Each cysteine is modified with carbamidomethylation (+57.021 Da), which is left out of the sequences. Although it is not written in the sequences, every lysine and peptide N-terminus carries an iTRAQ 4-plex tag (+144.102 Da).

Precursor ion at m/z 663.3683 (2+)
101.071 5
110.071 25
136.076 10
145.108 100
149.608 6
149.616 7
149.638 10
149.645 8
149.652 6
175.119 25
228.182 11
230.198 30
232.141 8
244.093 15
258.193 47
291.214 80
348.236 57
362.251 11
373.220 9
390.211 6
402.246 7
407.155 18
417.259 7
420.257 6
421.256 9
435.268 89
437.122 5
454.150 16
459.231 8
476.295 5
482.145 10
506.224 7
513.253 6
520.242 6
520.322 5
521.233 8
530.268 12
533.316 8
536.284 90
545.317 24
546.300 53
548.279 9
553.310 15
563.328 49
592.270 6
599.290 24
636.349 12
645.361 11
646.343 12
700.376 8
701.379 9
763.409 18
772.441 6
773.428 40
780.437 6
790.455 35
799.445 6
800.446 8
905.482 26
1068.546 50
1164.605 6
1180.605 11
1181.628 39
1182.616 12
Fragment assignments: 101.071: imm(Q), 136.076: imm(Y), 145.108: tag ion, 230.198: a1+, 244.093: internal-DQ, 258.193: b1+, 291.214: y1+, 348.236: y2+, 407.155: internal-YDQ, 417.259: y3-H2O+, 421.256: b2+, 435.268: y3+, 506.224: internal-YDQV, 536.284: b3+, 545.317: y4-H2O+, 546.300: y4-NH3+, 563.328: y4+, 763.409: b5+, 772.441: y6-H2O+, 773.428: y6-NH3+, 790.455: y6+, 905.482: y7+, 1068.546: y8+
Rank 1: IYDQVQSGK
Assignment confidence: 99%
Alternatives: none in contention
Mods: only the fixed ones | Bonds covered: 7 of 8

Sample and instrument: Sample origin: Mus musculus. Recorded for this sample: material: sperm; itraq mix: Cmtm4 knockout and wild type. Peptides were generated by digestion with trypsin. The spectra were recorded on Q Exactive.